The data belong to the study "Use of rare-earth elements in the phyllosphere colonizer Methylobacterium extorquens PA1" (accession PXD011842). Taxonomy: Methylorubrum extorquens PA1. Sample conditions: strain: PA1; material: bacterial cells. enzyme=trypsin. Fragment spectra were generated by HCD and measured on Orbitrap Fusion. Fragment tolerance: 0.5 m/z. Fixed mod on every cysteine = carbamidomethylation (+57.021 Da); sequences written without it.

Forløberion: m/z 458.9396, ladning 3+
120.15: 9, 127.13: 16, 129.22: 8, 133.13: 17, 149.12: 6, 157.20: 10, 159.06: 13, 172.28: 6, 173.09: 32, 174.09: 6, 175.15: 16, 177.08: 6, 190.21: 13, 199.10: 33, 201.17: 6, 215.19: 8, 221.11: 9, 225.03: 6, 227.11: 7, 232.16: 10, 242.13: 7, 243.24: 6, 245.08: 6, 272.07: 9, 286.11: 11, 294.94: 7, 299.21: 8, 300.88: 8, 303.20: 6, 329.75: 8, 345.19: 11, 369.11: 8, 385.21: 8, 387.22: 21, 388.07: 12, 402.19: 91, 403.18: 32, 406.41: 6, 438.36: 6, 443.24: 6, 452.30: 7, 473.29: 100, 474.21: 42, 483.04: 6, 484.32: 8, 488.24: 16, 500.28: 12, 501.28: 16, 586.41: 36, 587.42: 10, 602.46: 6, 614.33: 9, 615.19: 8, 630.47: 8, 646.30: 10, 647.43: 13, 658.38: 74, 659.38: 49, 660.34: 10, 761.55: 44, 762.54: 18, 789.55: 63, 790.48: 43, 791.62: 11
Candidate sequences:
1. RLAFLGMIAGLGR	0.99
Mods: none; Formula: C62H107N19O14S; Monoisotopic mass: 1373.7966 Da; Precursor error: +0.3 ppm; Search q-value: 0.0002; Measured neutral mass: 1373.797 Da; Residues the ladder does not order: R1-F4, L5-G6
Peak annotations: 473.29 (y(5)), 402.19 (y(4)), 658.38 (b(6)), 789.55 (b(7)), 474.21 (y(5) iso1), 586.41 (y(6)), 403.18 (y(4) iso1), 173.09 (y(3)++), 488.24 (b(4)), 175.15 (y(1)), 345.19 (y(3)), 587.42 (y(6) iso1), 232.16 (y(2)), 120.15 (F immonium), 385.21 (y(4)-NH3), 129.22 (a(1)), 329.75 (b(6)++), 242.13 (a(2))